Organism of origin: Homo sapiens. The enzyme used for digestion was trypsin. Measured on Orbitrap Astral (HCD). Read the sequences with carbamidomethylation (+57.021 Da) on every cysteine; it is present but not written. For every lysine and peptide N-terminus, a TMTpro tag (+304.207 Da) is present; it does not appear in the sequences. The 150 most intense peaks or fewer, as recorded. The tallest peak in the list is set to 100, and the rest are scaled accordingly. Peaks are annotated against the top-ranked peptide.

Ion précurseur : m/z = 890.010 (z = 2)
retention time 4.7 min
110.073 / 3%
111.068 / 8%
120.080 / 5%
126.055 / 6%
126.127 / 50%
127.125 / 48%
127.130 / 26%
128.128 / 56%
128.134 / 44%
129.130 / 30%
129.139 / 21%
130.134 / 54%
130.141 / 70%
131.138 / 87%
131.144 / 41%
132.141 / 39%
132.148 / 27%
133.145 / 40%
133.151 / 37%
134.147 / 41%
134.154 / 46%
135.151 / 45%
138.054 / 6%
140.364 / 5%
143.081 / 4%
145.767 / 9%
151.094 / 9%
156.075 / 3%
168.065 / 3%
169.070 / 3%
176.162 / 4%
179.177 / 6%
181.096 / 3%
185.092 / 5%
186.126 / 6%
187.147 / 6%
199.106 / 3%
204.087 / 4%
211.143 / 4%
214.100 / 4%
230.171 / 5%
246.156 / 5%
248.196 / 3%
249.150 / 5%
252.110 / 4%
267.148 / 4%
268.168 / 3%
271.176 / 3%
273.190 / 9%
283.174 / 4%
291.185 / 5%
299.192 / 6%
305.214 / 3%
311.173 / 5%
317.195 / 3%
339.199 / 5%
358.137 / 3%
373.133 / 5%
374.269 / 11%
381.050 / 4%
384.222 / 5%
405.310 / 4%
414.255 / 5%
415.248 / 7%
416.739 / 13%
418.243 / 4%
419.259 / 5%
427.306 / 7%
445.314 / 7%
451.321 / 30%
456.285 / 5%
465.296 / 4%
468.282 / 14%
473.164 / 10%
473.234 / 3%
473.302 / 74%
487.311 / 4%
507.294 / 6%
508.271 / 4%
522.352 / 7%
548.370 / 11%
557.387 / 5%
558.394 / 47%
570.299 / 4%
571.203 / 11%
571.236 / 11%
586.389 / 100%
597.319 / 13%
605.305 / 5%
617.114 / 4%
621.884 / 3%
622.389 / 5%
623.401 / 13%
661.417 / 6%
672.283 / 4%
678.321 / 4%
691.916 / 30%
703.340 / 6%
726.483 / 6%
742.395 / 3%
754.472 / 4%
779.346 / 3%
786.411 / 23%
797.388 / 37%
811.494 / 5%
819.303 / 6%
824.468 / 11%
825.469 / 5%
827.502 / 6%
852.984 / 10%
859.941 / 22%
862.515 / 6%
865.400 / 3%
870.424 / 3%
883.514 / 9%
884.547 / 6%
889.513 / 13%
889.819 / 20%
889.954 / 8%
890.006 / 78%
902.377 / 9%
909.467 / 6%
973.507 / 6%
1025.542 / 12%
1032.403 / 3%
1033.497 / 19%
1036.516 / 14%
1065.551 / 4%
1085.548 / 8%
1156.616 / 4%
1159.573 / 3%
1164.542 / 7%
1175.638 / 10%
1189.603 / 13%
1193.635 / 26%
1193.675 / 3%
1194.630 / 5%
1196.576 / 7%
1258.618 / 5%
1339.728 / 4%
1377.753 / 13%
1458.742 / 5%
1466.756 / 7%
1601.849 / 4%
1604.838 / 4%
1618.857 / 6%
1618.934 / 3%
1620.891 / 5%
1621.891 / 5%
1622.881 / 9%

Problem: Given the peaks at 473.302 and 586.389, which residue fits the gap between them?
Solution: The gap is 113.087, which matches leucine or isoleucine (L/I), residue mass 113.084.

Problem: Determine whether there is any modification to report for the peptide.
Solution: The answer is no.

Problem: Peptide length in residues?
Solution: It has 12 residues.

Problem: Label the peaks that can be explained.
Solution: tag reporter = 126.127; tag reporter = 127.125; tag reporter = 127.130; tag reporter = 128.128; tag reporter = 128.134; tag reporter = 129.130; tag reporter = 129.139; tag reporter = 130.134; tag reporter = 130.141; tag reporter = 131.138; tag reporter = 131.144; tag reporter = 132.141; tag reporter = 132.148; tag reporter = 133.145; tag reporter = 133.151; tag reporter = 134.147; tag reporter = 134.154; tag reporter = 135.151; whole tag = 305.214; a1 = 374.269; a2 = 445.314; y1 = 451.321; b2 = 473.302; y2 = 522.352; a3 = 558.394; internal-PAGTED = 571.236; b3 = 586.389; y9²⁺ = 597.319; y3 = 623.401; a5 = 726.483; b5 = 754.472; b6 = 811.494; precursor²⁺ = 890.006; y7 = 1025.542; b9 = 1156.616; y9-H2O = 1175.638; y9 = 1193.635; y9 iso1 = 1194.630; y11 = 1377.753

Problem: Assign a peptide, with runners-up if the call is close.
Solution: PALPAGTEDTAK
Confidence: 99%

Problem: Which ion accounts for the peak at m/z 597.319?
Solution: The peak at m/z 597.319 belongs to y9²⁺, i.e. the last 9 residues (PAGTEDTAK), charge 2+.

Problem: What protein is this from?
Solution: Gelsolin (GSN, P06396), residues 278 to 289 (shared; other genes: 1).

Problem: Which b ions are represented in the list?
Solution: b2, b3, b5, b6 and b9.

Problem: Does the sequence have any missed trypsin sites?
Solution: There are none.